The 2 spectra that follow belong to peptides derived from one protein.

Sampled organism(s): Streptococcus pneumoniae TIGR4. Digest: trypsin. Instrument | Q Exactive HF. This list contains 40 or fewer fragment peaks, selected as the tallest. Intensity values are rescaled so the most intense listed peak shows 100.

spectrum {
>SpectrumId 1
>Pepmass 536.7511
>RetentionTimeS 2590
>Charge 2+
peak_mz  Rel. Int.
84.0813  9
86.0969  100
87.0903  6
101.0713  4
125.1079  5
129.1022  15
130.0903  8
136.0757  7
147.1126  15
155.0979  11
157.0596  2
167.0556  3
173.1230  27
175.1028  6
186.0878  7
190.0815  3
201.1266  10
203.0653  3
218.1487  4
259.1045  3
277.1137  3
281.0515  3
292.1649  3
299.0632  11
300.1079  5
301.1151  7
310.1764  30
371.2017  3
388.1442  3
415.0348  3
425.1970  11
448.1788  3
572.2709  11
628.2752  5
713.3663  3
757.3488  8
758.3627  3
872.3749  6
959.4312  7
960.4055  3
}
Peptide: LSDGQFDYK (99%)
Fragment annotation: immonium K-NH3 84.0813, immonium L/I 86.0969, immonium Q 101.0713, y1-H2O 129.1022, immonium Y 136.0757, y1 147.1126, internal-GQ 186.0878, b2 201.1266, internal-SD 203.0653, y2-H2O 292.1649, internal-DGQ 301.1151, y2 310.1764, internal-SDGQ 388.1442, y3 425.1970, internal-DGQF 448.1788, y4 572.2709, y6 757.3488, y7 872.3749

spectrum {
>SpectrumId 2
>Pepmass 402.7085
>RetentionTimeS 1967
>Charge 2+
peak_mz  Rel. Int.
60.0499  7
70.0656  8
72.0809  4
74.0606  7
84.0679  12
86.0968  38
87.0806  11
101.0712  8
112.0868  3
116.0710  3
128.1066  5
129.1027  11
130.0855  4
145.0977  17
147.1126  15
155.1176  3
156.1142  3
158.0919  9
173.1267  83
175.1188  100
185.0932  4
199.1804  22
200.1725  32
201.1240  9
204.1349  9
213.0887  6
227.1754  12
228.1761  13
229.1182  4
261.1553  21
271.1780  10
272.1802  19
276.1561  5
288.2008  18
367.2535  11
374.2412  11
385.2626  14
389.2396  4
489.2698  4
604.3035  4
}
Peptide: SLDDIGGK (99%)
Fragment annotation: immonium L/I 86.0968, y1-H2O 129.1027, y1-NH3 130.0855, y1 147.1126, a2 173.1267, b2 201.1240, y2 204.1349, y3 261.1553, y4 374.2412, y5 489.2698, y6 604.3035

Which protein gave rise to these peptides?
ABC transporter, substrate-binding protein (SP_0148, A0A0H2UN58).

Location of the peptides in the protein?
SLDDIGGK (139-146), LSDGQFDYK (188-196).

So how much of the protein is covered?
Of the 276 residues in the protein, the peptides cover 17, or 6%.